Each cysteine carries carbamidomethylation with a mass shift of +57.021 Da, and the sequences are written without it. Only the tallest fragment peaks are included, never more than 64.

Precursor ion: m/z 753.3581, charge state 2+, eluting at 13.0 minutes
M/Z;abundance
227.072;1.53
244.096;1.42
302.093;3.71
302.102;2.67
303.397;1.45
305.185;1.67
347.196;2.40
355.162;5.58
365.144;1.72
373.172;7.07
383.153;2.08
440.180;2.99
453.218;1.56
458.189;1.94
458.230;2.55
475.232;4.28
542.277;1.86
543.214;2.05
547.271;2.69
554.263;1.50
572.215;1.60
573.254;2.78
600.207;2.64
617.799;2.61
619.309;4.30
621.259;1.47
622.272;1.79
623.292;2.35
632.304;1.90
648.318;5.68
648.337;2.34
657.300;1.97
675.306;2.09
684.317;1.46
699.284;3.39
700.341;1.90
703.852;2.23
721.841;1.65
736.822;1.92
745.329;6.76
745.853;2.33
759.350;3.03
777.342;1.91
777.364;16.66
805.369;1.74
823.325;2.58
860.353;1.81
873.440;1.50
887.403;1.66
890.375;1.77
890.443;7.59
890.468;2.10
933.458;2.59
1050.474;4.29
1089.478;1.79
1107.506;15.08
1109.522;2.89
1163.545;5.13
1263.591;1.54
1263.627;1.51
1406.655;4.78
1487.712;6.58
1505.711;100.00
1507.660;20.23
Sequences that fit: {"VGDATEKGEAQDASK": "90%"}
Formula: C60H100N18O27
Calculated monoisotopic mass: 1504.7005 Da
Bond coverage: 8 of 14
Observed mass: 1504.702 Da
Cleavage: one end was not made by the enzyme
Ions assigned:
305.19: y3
619.31: y6
805.37: y8
933.46: y9
1163.55: y11
617.80: y12^2
675.31: y13^2
1406.66: y14
573.25: b6
887.40: b9
458.23: y9-18^2
684.32: b7-17
1505.71: precursor

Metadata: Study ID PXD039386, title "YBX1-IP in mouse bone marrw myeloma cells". Sample: Mus musculus. Conditions of this sample: material: bone marrow myeloma cells; treatment: immunoprecipitation with anti-YBX1 antibody; extract: YBX1 immunoprecipitate, in-gel trypsin digest. The proteins underwent trypsin digestion. The peptide ions were fragmented by CID; the mass spectrometer was Q Exactive HF.